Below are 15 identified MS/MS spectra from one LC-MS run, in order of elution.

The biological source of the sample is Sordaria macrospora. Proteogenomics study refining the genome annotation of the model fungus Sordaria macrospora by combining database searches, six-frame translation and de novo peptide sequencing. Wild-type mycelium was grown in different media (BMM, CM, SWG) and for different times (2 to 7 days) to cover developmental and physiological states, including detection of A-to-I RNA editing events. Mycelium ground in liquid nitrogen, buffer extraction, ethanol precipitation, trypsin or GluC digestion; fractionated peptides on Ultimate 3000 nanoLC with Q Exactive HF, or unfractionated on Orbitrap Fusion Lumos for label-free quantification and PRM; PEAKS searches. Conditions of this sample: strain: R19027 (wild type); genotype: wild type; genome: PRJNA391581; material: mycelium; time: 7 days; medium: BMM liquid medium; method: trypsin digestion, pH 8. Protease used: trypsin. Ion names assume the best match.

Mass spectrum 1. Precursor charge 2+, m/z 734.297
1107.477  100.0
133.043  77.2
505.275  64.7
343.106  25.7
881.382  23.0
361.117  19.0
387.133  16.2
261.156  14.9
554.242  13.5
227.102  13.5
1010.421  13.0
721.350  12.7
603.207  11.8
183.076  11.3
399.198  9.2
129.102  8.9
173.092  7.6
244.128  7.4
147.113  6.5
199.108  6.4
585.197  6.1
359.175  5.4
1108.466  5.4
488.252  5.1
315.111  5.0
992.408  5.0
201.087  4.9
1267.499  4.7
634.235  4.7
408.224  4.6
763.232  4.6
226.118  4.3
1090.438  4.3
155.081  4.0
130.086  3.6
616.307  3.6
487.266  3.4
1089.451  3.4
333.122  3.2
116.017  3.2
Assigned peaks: 147.113 [y1 +K], 261.156 [y2 +N], 408.224 [y3 +F], 505.275 [y4 +P], 721.350 [y6 +SE], 881.382 [y7 +C(cam)], 1010.421 [y8 +E], 1107.477 [y9 +P], 554.242 [y9(2+)], 1267.499 [y10 +C(cam)], 201.087 [b2 +EA], 361.117 [b3 +C(cam)], 129.102 [y1-18], 130.086 [y1-17], 244.128 [y2-17], 487.266 [y4-18], 488.252 [y4-17], 616.307 [y5-18], 992.408 [y8-18], 183.076 [b2-18], 343.106 [b3-18], 173.092 [a2], 333.122 [a3], 199.108 [internal PE-28], 227.102 [internal PE], 387.133 [internal C(cam)PE], 603.207 [internal PEC(cam)SE], 133.043 [imm. C(cam)]
Rank 1: EAC(cam)PEC(cam)SEPFNK
Confidence: firm
PTMs: carbamidomethylation on C3 and carbamidomethylation on C6; From protein: Replication termination factor 2 (SMACR_03321, A0A8S9A4M8); Protein positions: 192-203; Observed mass: 1466.579 Da; Order taken from the database: E1-A2, S7-E8

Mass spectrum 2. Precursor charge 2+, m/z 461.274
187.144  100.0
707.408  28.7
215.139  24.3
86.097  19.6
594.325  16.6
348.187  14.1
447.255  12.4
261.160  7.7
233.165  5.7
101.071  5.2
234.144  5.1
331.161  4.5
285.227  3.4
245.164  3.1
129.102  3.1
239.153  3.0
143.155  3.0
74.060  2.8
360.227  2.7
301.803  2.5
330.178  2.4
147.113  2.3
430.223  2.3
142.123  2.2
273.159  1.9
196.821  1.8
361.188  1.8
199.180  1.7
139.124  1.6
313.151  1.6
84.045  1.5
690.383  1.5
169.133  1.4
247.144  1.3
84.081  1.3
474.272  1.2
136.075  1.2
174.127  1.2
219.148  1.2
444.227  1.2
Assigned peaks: 147.113 [y1 +K], 234.144 [y2 +S], 348.187 [y3 +N], 447.255 [y4 +V], 594.325 [y5 +F], 707.408 [y6 +I], 215.139 [b2 +TI], 129.102 [y1-18], 330.178 [y3-18], 331.161 [y3-17], 690.383 [y6-17], 74.060 [a1], 187.144 [a2], 219.148 [internal FV-28], 233.165 [internal IF-28], 247.144 [internal FV], 261.160 [internal IF], 360.227 [internal IFV], 361.188 [internal FVN], 474.272 [internal IFVN], 84.081 [imm. K-17], 86.097 [imm. L/I]
Rank 1: TIIFVNSK
Confidence: firm
PTMs: none; From protein: RNA helicase (SMACR_05246, A0A8S8ZUH8); Protein positions: 417-424; Observed mass: 920.533 Da; Order taken from the database: T1-I2

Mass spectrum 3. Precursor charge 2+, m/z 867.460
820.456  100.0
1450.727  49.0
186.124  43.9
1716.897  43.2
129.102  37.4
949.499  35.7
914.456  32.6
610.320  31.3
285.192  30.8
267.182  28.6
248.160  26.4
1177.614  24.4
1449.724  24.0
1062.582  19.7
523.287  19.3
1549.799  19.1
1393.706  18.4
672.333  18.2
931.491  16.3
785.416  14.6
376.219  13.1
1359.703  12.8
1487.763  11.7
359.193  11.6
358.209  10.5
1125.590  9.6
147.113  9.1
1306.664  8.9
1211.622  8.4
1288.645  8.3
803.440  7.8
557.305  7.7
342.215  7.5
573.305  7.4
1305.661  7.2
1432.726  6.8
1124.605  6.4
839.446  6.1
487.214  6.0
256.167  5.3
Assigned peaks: 147.113 [y1 +K], 248.160 [y2 +T], 376.219 [y3 +Q], 523.287 [y4 +F], 610.320 [y5 +S], 820.456 [y7 +PL], 949.499 [y8 +E], 1062.582 [y9 +I], 1177.614 [y10 +D], 1305.661 [y11 +Q], 1449.724 [y13 +GS], 186.124 [b2 +GK], 285.192 [b3 +V], 342.215 [b4 +G], 557.305 [b6 +SQ], 672.333 [b7 +D], 785.416 [b8 +I], 914.456 [b9 +E], 1124.605 [b11 +PL], 1211.622 [b12 +S], 129.102 [y1-18], 358.209 [y3-18], 359.193 [y3-17], 931.491 [y8-18], 1288.645 [y11-17], 267.182 [b3-18], 573.305 [internal PLSFQ], 1306.664 [y11 isotope]
Rank 1: GKVGSQDIEPLSFQTK
Confidence: firm
PTMs: none; From protein: Leukotriene A-4 hydrolase homolog (SMACR_09169, A0A8S9A0X3); Protein positions: 650-665; Observed mass: 1732.905 Da; Order taken from the database: G1-K2, P10-L11

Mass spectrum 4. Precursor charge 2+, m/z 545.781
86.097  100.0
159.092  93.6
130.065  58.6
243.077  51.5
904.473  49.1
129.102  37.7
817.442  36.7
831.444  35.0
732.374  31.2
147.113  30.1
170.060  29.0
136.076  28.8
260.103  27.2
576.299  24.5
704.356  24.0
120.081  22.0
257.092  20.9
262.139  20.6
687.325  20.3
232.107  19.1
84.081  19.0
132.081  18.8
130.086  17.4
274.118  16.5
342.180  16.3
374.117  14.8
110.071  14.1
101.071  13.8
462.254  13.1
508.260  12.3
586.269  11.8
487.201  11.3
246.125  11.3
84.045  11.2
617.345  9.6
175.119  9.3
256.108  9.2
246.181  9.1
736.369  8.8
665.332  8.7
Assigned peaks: 147.113 [y1 +K], 262.139 [y2 +D], 462.254 [y4 +SL], 576.299 [y5 +N], 704.356 [y6 +Q], 817.442 [y7 +L], 904.473 [y8 +S], 274.118 [b2 +WS], 129.102 [y1-18], 130.086 [y1-17], 687.325 [y6-17], 256.108 [b2-18], 246.125 [a2], 84.045 [imm. Q-17], 84.081 [imm. K-17], 86.097 [imm. L/I], 101.071 [imm. Q], 159.092 [imm. W]
Rank 1: WSLQNSLDK
Confidence: firm
PTMs: none; From protein: NADP-dependent oxidoreductase domain-containing protein (SMACR_05610, A0A8S8ZPD0); Protein positions: 100-108; Observed mass: 1089.547 Da; Order taken from the database: S6-L7

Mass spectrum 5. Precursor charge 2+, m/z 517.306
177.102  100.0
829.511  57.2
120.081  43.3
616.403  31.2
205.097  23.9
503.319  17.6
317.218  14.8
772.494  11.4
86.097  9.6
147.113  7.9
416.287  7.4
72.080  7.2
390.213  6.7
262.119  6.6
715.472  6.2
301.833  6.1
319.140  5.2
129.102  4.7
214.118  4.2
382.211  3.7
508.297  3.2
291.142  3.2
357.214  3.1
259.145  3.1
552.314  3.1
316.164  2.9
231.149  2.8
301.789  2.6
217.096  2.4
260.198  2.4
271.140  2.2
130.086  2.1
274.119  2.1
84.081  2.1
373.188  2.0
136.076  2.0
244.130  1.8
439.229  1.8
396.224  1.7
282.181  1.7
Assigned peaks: 147.113 [y1 +K], 260.198 [y2 +I], 317.218 [y3 +G], 416.287 [y4 +V], 503.319 [y5 +S], 616.403 [y6 +L], 715.472 [y7 +V], 772.494 [y8 +G], 829.511 [y9 +G], 205.097 [b2 +GF], 262.119 [b3 +G], 319.140 [b4 +G], 129.102 [y1-18], 130.086 [y1-17], 177.102 [a2], 508.297 [precursor-18(2+)], 214.118 [internal GGV], 244.130 [internal SVG], 357.214 [internal GVLS], 72.080 [imm. V], 84.081 [imm. K-17], 86.097 [imm. L/I], 120.081 [imm. F]
Rank 1: GFGGVLSVGIK
Confidence: firm
PTMs: none; From protein: O-acetylhomoserine aminocarboxypropyltransferase (SMACR_02379, A0A8S8ZSU4); Protein positions: 338-348; Observed mass: 1032.597 Da; Order taken from the database: G1-F2

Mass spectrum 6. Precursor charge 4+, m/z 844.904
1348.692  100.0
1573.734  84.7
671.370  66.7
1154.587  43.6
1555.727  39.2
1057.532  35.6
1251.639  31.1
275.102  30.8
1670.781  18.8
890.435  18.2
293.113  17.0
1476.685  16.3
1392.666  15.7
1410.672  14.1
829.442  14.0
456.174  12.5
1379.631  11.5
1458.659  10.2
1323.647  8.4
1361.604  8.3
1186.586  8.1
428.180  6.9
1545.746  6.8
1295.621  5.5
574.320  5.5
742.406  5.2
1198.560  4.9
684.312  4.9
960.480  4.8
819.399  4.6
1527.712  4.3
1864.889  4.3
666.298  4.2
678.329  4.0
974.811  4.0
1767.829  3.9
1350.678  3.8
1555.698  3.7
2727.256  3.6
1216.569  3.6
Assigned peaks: 574.320 [y5], 671.370 [y6 +P], 742.406 [y7 +A], 829.442 [y8 +S], 960.480 [y9 +M], 1057.532 [y10 +P], 1154.587 [y11 +P], 1251.639 [y12 +P], 1348.692 [y13 +P], 293.113 [b2 +(ac)-SY], 456.174 [b3 +Y], 275.102 [b2-18], 428.180 [a3], 684.312 [internal PAQHSY]
Rank 1: (ac)-SYYPPPPGTSGAGAPAQHSYPPPPMSAPPTQTK
Confidence: good
PTMs: acetylation on the N-terminus; From protein: Altered inheritance of mitochondria protein 24, mitochondrial (SMACR_08357, A0A8S8ZPK5); Protein positions: 2-34; Observed mass: 3375.587 Da; Order taken from the database: S1-Y2, P4-Y20, P29-K33

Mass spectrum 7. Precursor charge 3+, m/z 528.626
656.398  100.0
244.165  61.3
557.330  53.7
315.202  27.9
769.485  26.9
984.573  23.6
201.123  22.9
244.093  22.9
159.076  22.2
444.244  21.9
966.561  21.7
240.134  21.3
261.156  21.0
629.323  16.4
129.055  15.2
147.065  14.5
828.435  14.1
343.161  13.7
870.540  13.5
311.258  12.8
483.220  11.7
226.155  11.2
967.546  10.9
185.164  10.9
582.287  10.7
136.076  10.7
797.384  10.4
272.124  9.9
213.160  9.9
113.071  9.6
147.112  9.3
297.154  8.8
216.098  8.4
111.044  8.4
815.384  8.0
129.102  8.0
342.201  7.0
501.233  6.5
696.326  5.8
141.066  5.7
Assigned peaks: 147.112 [y1 +K], 244.165 [y2 +P], 315.202 [y3 +A], 444.244 [y4 +E], 557.330 [y5 +L], 656.398 [y6 +V], 769.485 [y7 +L], 870.540 [y8 +T], 984.573 [y9 +N], 159.076 [b2 +GT], 501.233 [b6], 815.384 [b9 +VNT], 129.102 [y1-18], 226.155 [y2-18], 966.561 [y9-18], 967.546 [y9-17], 141.066 [b2-18], 240.134 [b3-18], 297.154 [b4-18], 483.220 [b6-18], 582.287 [b7-18], 696.326 [b8-18], 797.384 [b9-18], 185.164 [internal LV-28], 201.123 [internal TV], 213.160 [internal LV], 216.098 [internal NT], 244.093 [internal GDA], 272.124 [internal VGD], 342.201 [internal VLE], 343.161 [internal VGDA]
Rank 1: GTVGDAVNTLVLEAPK
Confidence: firm
PTMs: none; From protein: histone acetyltransferase (SMACR_05078, A0A8S8ZYW6); Protein positions: 600-615; Observed mass: 1582.856 Da; Order taken from the database: G1-T2, V3-A6

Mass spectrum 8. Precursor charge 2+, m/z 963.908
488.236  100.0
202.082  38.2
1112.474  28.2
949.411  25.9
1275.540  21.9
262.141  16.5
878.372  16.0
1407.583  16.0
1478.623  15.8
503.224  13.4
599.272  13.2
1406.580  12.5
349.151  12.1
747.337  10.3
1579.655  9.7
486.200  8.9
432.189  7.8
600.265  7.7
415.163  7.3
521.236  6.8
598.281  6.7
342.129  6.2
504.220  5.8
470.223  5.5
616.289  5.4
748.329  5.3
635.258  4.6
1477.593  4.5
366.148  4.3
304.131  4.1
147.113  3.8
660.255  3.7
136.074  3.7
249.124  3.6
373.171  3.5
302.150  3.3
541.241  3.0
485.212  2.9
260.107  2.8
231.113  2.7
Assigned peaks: 147.113 [y1 +K], 262.141 [y2 +D], 488.236 [y4 +PE], 616.289 [y5 +Q], 747.337 [y6 +M], 878.372 [y7 +M], 949.411 [y8 +A], 1112.474 [y9 +Y], 1275.540 [y10 +Y], 1406.580 [y11 +M], 202.082 [b2 +SN], 349.151 [b3 +F], 521.236 [b5 +TA], 373.171 [y3-18], 470.223 [y4-18], 598.281 [y5-18], 599.272 [y5-17], 432.189 [b4-18], 503.224 [b5-18], 231.113 [internal FT-18], 249.124 [internal FT], 260.107 [internal MQ], 304.131 [internal TAM], 342.129 [internal PED], 366.148 [internal AMY], 486.200 [internal MQPE], 136.074 [imm. Y], 1407.583 [y11 isotope]
Rank 1: SNFTAMYYAMMQPEDK
Confidence: firm
PTMs: none; From protein: Glutathione reductase (SMACR_04094, A0A8S8ZM05); Protein positions: 424-439; Observed mass: 1925.801 Da; Order taken from the database: S1-N2, T4-A5, P13-E14

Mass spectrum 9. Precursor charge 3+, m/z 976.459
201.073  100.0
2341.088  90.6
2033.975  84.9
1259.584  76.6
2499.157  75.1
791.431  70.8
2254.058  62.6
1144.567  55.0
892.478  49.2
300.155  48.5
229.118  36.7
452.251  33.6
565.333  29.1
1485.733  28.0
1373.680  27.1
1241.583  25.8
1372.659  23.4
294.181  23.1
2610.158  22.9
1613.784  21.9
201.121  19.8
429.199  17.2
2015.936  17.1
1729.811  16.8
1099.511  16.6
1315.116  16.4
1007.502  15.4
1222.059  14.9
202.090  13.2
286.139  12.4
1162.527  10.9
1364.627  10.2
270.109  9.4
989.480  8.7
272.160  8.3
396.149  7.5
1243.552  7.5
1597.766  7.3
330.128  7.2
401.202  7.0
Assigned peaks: 294.181 [y2 +FK], 452.251 [y4 +GT], 565.333 [y5 +L], 791.431 [y7 +PE], 892.478 [y8 +T], 1007.502 [y9 +D], 1144.567 [y10 +H], 1259.584 [y11 +D], 1372.659 [y12 +I], 2033.975 [y18], 2254.058 [y20 +GY], 2341.088 [y21 +S], 2499.157 [y23 +GT], 300.155 [b3 +AEV], 429.199 [b4 +E], 989.480 [y9-18], 1241.583 [y11-18], 1162.527 [y21-17(2+)], 2610.158 [y24-18], 272.160 [a3], 401.202 [a4], 229.118 [internal EV], 286.139 [internal VEG]
Rank 1: AEVEGTSGYGTFDQLIDHDTPELGTFK
Confidence: firm
PTMs: none; From protein: Serine peptidase (SMACR_09286, A0A8S8ZHI9); Protein positions: 43-69; Observed mass: 2926.355 Da; Order taken from the database: A1-V3, G5-T6, G8-Y9, G10-L15, P21-E22, G24-T25, F26-K27

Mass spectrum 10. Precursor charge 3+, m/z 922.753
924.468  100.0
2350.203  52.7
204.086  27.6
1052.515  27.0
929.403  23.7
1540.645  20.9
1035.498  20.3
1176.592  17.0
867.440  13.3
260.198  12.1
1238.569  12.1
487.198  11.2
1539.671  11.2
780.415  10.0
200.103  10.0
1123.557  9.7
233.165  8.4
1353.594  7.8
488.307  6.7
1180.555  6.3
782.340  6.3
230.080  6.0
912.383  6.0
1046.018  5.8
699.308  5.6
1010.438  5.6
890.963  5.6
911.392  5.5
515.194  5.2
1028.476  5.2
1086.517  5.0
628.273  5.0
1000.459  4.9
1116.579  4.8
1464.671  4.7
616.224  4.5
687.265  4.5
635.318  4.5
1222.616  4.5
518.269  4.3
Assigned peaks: 260.198 [y2 +LK], 488.307 [y4 +EV], 780.415 [y6 +YE], 867.440 [y7 +S], 924.468 [y8 +G], 1052.515 [y9 +Q], 1123.557 [y10 +A], 1238.569 [y11 +D], 1353.594 [y12 +D], 1539.671 [y14 +GE], 515.194 [b4], 628.273 [b5 +I], 699.308 [b6 +A], 929.403 [b8 +TE], 1028.476 [b9 +V], 1035.498 [y9-17], 1464.671 [y13-18], 635.318 [b6-64], 782.340 [b7-18], 911.392 [b8-18], 487.198 [a4], 200.103 [internal AQ]
Rank 1: YM(ox)GFIATEVAQGEDDAQGSYEEVLK
Confidence: firm
PTMs: oxidation on M2; From protein: Fatty acid synthase subunit beta (SMACR_00840, A0A8S8ZKQ6); Protein positions: 79-103; Observed mass: 2765.237 Da; Order taken from the database: Y1-F4, T7-E8, A10-Q11, G12-E13, Y20-E21, E22-V23, L24-K25

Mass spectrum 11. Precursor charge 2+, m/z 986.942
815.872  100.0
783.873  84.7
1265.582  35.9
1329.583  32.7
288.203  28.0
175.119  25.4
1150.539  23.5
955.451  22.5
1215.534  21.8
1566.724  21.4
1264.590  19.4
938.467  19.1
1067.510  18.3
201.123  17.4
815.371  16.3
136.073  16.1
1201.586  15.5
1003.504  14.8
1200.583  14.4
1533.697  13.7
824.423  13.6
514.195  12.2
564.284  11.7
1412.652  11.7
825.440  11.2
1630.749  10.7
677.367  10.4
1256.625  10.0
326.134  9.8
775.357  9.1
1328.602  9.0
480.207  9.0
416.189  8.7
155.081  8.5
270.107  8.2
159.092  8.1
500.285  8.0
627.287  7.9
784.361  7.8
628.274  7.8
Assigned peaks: 175.119 [y1 +R], 288.203 [y2 +L], 564.284 [y4 +M(ox)E], 677.367 [y5 +L], 824.423 [y6 +F], 938.467 [y7 +N], 1067.510 [y8 +E], 1328.602 [y10 +NM(ox)], 815.371 [y13(2+) +PGF], 500.285 [y4-64], 326.134 [b3-18], 480.207 [b5-18], 627.287 [b6-18], 201.123 [a2], 270.107 [internal DPG]
Rank 1: EVDPGFNM(ox)ENFLM(ox)ELR
Confidence: firm
PTMs: oxidation on M8 and oxidation on M13; From protein: Mitochondrial import inner membrane translocase subunit TIM44 (SMACR_02949, A0A8S9A338); Protein positions: 369-384; Observed mass: 1971.869 Da; Order taken from the database: E1-D3, P4-F6, N7-M8, M13-E14

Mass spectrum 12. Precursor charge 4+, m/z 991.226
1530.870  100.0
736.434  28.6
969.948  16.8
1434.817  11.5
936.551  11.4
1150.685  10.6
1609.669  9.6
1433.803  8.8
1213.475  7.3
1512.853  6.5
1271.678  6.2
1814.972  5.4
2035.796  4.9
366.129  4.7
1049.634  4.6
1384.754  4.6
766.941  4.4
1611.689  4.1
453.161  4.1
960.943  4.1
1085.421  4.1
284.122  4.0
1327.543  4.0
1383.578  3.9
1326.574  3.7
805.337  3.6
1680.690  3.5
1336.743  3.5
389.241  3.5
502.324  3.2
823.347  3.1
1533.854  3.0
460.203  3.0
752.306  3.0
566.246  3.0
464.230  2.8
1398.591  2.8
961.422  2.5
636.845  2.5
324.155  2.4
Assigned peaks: 389.241 [y3 +ELK], 502.324 [y4 +I], 736.434 [y6 +PH], 936.551 [y8 +SL], 1049.634 [y9 +L], 1150.685 [y10 +T], 1433.803 [y12 +PW], 1530.870 [y13 +P], 566.246 [b5], 752.306 [b7 +AD], 823.347 [b8 +A], 2035.796 [b21], 1512.853 [y13-18], 805.337 [b8-18], 284.122 [internal DAP], 324.155 [internal PEP], 366.129 [internal SYD], 453.161 [internal SSYD], 1434.817 [y12 isotope]
Rank 1: ISSYDADAPSSDSHTGSGGDQLGPEPPWTLSLPHIELK
Confidence: good
PTMs: none; From protein: RWD domain-containing protein (SMACR_06585, A0A8S8ZZ48); Protein positions: 131-168; Observed mass: 3960.875 Da; Order taken from the database: I1-D5, A6-D7, P9-Q21, L22-E25, P27-W28, S31-L32, P33-H34, E36-K38

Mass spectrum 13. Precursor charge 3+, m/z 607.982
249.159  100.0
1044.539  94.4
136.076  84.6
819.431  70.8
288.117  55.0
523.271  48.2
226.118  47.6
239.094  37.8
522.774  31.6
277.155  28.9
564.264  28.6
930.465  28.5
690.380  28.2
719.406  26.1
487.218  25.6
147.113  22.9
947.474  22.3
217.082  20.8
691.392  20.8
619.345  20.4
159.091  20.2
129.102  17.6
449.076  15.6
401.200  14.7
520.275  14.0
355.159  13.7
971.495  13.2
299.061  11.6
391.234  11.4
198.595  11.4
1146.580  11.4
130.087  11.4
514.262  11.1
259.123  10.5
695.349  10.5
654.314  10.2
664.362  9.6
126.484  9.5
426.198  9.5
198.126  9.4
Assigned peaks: 147.113 [y1 +K], 391.234 [y3 +ML], 520.275 [y4 +E], 619.345 [y5 +V], 690.380 [y6 +A], 819.431 [y7 +E], 947.474 [y8 +Q], 1044.539 [y9 +P], 522.774 [y9(2+)], 277.155 [b2 +YI], 564.264 [b5 +TDA], 129.102 [y1-18], 130.087 [y1-17], 930.465 [y8-17], 514.262 [y9-17(2+)], 249.159 [a2], 217.082 [internal TD], 226.118 [internal PQ], 288.117 [internal TDA], 355.159 [internal PQE], 401.200 [internal ITDA], 426.198 [internal PQEA], 136.076 [imm. Y]
Rank 1: YITDAITPQEAVEMLK
Confidence: firm
PTMs: none; From protein: Mandelate racemase/muconate lactonizing enzyme C-terminal domain-containing protein (SMACR_03881, A0A8S8ZP60); Protein positions: 155-170; Observed mass: 1820.924 Da; Order taken from the database: Y1-I2, T3-A5, I6-T7, M14-L15

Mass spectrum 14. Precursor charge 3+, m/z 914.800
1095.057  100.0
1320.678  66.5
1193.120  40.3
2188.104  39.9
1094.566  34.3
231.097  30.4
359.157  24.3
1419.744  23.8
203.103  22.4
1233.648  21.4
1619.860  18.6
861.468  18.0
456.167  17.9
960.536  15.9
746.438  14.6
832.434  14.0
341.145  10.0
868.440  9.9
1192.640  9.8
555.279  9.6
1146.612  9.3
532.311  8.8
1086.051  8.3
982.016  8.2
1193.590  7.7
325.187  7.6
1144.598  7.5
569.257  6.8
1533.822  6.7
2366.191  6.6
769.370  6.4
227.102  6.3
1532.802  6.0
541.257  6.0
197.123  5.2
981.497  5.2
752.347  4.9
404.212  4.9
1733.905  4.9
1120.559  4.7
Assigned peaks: 404.212 [y3 +QEK], 532.311 [y4 +K], 746.438 [y6 +TL], 861.468 [y7 +D], 960.536 [y8 +V], 1146.612 [y9 +W], 1233.648 [y10 +S], 1320.678 [y11 +S], 1419.744 [y12 +V], 1619.860 [y14 +SL], 981.497 [y17(2+) +NDL], 2188.104 [y19 +PE], 1094.566 [y19(2+)], 231.097 [b2 +TE], 359.157 [b3 +Q], 555.279 [b5 +PV], 1086.051 [y19-17(2+)], 2366.191 [y21-18], 341.145 [b3-18], 203.103 [a2], 227.102 [internal PE], 325.187 [internal QPV], 569.257 [internal PENDL]
Rank 1: TEQPVPENDLSLVSSWVDTLKQEK
Confidence: firm
PTMs: none; From protein: non-specific serine/threonine protein kinase (SMACR_05353, A0A8S8ZZ01); Protein positions: 166-189; Observed mass: 2741.378 Da; Order taken from the database: T1-E2, P4-V5, P6-E7, N8-L10, S11-L12, T19-L20, Q22-K24

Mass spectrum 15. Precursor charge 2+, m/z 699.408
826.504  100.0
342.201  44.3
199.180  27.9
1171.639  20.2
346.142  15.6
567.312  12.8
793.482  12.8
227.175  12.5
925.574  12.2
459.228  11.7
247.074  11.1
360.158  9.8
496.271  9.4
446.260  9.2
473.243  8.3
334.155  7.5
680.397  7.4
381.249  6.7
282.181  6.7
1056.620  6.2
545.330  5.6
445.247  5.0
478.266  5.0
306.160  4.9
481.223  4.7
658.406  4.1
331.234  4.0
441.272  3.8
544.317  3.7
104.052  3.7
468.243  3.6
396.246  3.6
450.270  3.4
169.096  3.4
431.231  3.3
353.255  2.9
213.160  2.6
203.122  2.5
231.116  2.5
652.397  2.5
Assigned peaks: 331.234 [y3 +AIK], 446.260 [y4 +D], 545.330 [y5 +V], 658.406 [y6 +L], 826.504 [y8 +PA], 925.574 [y9 +V], 1056.620 [y10 +M], 1171.639 [y11 +D], 227.175 [b2 +LL], 342.201 [b3 +D], 473.243 [b4 +M], 199.180 [a2], 445.247 [a4], 169.096 [internal PA], 203.122 [internal MV-28], 213.160 [internal LV], 231.116 [internal MV], 247.074 [internal DM], 282.181 [internal PAL], 346.142 [internal DMV], 360.158 [internal LDM], 381.249 [internal VPAL], 459.228 [internal LDMV], 567.312 [internal PALVDA], 104.052 [imm. M]
Rank 1: LLDMVPALVDAIK
Confidence: firm
PTMs: none; From protein: Ankyrin repeat protein nuc-2 (SMACR_06722, A0A8S8ZSB0); Protein positions: 999-1011; Observed mass: 1396.801 Da; Order taken from the database: P6-A7, A11-K13